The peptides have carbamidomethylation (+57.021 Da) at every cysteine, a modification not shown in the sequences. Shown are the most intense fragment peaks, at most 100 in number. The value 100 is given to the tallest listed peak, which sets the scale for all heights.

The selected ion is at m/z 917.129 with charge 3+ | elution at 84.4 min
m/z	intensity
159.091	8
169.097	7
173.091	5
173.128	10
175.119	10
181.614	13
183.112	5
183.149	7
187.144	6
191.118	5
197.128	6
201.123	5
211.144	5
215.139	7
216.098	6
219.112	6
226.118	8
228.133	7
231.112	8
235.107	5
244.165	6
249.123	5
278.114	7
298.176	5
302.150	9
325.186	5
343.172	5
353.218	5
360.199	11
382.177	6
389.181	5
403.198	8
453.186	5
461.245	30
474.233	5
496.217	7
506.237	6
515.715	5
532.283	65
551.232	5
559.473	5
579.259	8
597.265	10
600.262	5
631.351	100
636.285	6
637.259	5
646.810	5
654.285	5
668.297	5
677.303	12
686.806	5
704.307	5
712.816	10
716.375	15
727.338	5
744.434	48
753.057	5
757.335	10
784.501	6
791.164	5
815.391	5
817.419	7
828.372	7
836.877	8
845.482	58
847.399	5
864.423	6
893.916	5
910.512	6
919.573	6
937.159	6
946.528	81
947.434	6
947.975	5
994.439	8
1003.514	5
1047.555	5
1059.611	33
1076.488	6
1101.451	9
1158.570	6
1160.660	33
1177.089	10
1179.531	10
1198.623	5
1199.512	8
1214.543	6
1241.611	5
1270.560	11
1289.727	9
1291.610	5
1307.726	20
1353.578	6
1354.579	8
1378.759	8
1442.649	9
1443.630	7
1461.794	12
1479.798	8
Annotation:
175.119  y1+ +R
360.199  y3+ +NA
461.245  y4+ +T
532.283  y5+ +A
631.351  y6+ +V
744.434  y7+ +L
845.482  y8+ +T
946.528  y9+ +T
1059.611  y10+ +L
1160.660  y11+ +T
1307.726  y12+ +F
1378.759  y13+ +A
1479.798  y14+ +T
219.112  b2+ +FA
382.177  b3+ +Y
496.217  b4+ +N
597.265  b5+ +T
654.285  b6+ +G
864.423  b8+ +PL
1199.512  b11+ +MGM[Oxidation]
1270.560  b12+ +A
1442.649  b14+ +TA
343.172  y3-NH3+
1289.727  y12-H2O+
1461.794  y14-H2O+
579.259  b5-H2O+
637.259  b6-NH3+
847.399  b8-NH3+
1354.579  b13-NH3+
191.118  a2+
173.091  int AT
183.149  int PL-CO
187.144  int TL-CO
197.128  int TL-H2O
211.144  int PL
215.139  int TL
216.098  int NT
231.112  int FT-H2O
235.107  int AY
249.123  int FT
278.114  int YN
302.150  int LMG
Best hit: FAYNTGPLMGM[Oxidation]ATAFTLTTLVATNAR (0.55) / FAYNTGPLM[Oxidation]GMATAFTLTTLVATNAR (0.45)
The doubt is over which residue is modified.
Protein's organism: Drosophila melanogaster

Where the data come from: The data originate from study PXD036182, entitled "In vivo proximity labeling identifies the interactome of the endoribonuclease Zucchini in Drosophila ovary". Origin (species): Drosophila melanogaster. TurboID proximity labeling in Drosophila ovaries was used to map the proximal proteome of the piRNA biogenesis endoribonuclease Zucchini (Zuc). Biotinylated peptides from ovaries expressing Zuc-TurboID were compared with a control TurboID construct, here a nuclear export signal (NES) TurboID. Ovaries lysed in SDS, acetone precipitated, urea denatured, reduced, alkylated, trypsin digested; biotinylated peptides enriched on streptavidin beads and eluted with acetonitrile/TFA; label-free LC-MS/MS on Orbitrap Eclipse. Conditions of this sample: material: ovary; genotype: transgenic Zucchini-TurboID; treatment: bait: Zucchini-TurboID; extract: streptavidin-enriched biotinylated peptides. Proteins were cut into peptides with trypsin. Acquired on Orbitrap Eclipse with HCD.